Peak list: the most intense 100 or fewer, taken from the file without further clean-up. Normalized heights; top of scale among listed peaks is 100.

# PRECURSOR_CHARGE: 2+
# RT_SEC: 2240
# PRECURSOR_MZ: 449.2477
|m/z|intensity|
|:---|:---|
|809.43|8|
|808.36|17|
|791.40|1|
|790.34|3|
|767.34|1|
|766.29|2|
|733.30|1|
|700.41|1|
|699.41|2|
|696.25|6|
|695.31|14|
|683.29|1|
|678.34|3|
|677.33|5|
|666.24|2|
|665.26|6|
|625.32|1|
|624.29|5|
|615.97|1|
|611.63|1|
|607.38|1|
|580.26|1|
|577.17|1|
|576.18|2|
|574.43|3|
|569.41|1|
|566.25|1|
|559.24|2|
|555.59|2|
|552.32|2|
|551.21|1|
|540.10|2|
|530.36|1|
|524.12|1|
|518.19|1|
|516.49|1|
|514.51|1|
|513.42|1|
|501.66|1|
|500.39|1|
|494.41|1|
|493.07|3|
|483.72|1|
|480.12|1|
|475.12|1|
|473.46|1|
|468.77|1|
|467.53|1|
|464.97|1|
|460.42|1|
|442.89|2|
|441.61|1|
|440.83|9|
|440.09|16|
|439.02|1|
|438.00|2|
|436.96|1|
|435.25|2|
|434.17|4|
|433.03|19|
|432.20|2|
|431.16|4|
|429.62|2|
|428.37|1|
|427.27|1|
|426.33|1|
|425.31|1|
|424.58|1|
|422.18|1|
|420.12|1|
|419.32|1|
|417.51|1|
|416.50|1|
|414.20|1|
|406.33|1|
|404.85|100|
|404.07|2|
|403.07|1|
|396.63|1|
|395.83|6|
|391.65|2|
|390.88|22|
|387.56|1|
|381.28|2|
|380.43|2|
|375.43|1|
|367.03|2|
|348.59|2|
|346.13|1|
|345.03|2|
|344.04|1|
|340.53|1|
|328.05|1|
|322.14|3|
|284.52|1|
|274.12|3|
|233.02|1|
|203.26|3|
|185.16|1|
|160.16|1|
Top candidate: EHLLMALA
Certainty: probable
Elemental formula: C40H68N10O11S | Error: +2.1 ppm | Intensity explained: 50% | Bonds covered: 3 of 7 | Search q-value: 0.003 | From protein: Basement membrane-specific heparan sulfate proteoglycan core protein (HSPG2, P98160) | Protein's organism: Homo sapiens | Cleavage: one end was not made by the enzyme
Fragment assignments: 274.12 [y3], 624.29 [b5], 695.31 [b6], 808.36 [b7], 404.85 [b7++], 677.33 [b6-H2O], 790.34 [b7-H2O], 440.09 [p-H2O++], 625.32 [b5 isotope], 696.25 [b6 isotope], 791.40 [b7-H2O isotope], 809.43 [b7 isotope]

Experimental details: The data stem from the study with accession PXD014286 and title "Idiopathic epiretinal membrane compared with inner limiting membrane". Sample source (organism): Homo sapiens. Conditions of this sample: material: epiretinal membrane; clinical group: idiopathic epiretinal membrane. The protease used was trypsin. MS instrument: Orbitrap Fusion | fragmentation: CID. Fragment m/z values are accurate only to about 0.5.